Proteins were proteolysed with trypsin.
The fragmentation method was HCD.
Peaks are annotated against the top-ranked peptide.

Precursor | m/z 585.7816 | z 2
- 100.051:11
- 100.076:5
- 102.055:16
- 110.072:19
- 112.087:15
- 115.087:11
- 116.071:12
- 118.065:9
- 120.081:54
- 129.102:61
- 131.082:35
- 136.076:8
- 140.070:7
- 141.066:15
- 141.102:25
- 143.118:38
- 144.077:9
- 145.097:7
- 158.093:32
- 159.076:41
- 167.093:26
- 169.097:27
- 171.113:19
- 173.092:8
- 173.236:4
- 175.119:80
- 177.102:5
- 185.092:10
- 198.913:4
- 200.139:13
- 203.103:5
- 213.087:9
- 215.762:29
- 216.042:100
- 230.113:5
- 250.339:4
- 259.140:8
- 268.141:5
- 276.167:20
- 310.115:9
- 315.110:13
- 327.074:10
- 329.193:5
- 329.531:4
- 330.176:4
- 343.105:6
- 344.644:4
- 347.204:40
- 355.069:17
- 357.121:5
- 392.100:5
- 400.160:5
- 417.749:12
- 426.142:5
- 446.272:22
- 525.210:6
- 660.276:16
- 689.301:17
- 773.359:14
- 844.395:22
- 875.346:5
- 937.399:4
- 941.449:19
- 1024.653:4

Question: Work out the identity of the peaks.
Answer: {"y1 +R": 175.119, "y4 +Y(ph)LE": 660.276, "y5 +I": 773.359, "y6 +A": 844.395, "y7 +P": 941.449, "b2 +SA": 159.076, "b3 +A": 230.113, "y1-NH3": 158.093, "b2-H2O": 141.066, "a2": 131.082, "internal PAIY(ph)": 525.210, "imm(E)": 102.055, "imm(R-NH3)": 112.087, "imm(Y)": 136.076, "imm(Y(ph))": 216.042}

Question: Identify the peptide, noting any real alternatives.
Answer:
1) SAAPAIY(ph)LER (prob. 99%)

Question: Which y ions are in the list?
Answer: y1, y4, y5, y6 and y7.

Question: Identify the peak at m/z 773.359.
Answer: mz=773.359; ion=y5; description=the last 5 residues (IYLER), charge 1+

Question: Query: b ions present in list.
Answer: b2 and b3.

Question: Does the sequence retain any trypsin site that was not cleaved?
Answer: Missed sites: 0.